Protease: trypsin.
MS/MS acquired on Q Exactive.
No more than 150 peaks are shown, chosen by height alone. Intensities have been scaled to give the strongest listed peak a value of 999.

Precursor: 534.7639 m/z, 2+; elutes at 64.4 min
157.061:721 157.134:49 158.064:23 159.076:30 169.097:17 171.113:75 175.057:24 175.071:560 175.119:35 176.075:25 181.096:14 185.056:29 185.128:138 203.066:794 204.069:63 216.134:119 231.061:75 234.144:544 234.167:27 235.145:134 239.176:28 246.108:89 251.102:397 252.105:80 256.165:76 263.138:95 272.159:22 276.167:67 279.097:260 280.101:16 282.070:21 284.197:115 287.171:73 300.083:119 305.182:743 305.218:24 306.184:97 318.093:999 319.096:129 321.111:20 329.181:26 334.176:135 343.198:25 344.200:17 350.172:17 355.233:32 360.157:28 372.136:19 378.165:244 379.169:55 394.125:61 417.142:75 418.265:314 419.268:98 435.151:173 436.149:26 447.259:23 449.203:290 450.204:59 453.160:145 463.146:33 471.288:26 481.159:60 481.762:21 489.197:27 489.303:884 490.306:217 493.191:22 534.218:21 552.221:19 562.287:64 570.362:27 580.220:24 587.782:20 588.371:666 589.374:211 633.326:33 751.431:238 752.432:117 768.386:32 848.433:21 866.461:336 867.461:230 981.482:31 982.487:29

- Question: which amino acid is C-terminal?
  Lysine, K.

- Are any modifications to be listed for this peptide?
  None.

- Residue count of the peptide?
  10 amino acid residues.

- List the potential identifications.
  SDDYVAIASK
Reliability: confident
Alternatives: none

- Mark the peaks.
    318.093 b3
  489.303 y5
  203.066 b2
  305.182 y3
  588.371 y6
  175.071 a2
  234.144 y2
  251.102 int DY-CO
  866.461 y8
  418.265 y4
  449.203 int DYVA
  279.097 int DY
  378.165 int DYV
  751.431 y7
  867.461 y8 isotope
  490.306 y5 isotope
  589.374 y6 isotope
  453.160 a4
  185.128 int AI
  334.176 int YVA
  235.145 int YV-CO
  319.096 b3 isotope
  216.134 y2-H2O
  300.083 b3-H2O
  752.432 y7 isotope
  284.197 int VAI
  419.268 y4 isotope
  306.184 y3 isotope
  263.138 int YV
  252.105 int DY-CO isotope
  256.165 int AIA
  171.113 int VA
  231.061 int DD
  287.171 y3-H2O
  204.069 b2 isotope
  394.125 int DDY
  481.159 b4
  450.204 int DYVA isotope
  379.169 int DYV isotope
  157.134 int AI-CO
  463.146 b4-H2O
  355.233 int VAIA
  981.482 y9
  159.076 int AS
  185.056 b2-H2O
  982.487 y9 isotope
  570.362 y6-H2O
  471.288 y5-H2O
  343.198 int AIAS
  176.075 a2 isotope
  580.220 b5
  447.259 int YVAI
  272.159 int IAS
  493.191 int DDYV
  280.101 int DY isotope

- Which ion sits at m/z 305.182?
  The signal at m/z 305.182 corresponds to y3, namely the last 3 residues (ASK), charge 1+.

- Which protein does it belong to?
  Phosphoserine aminotransferase (serC, Q9HZ66), residues 44 to 53.

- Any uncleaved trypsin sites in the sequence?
  Missed cleavages: none.

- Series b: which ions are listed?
  b2, b3, b4 and b5.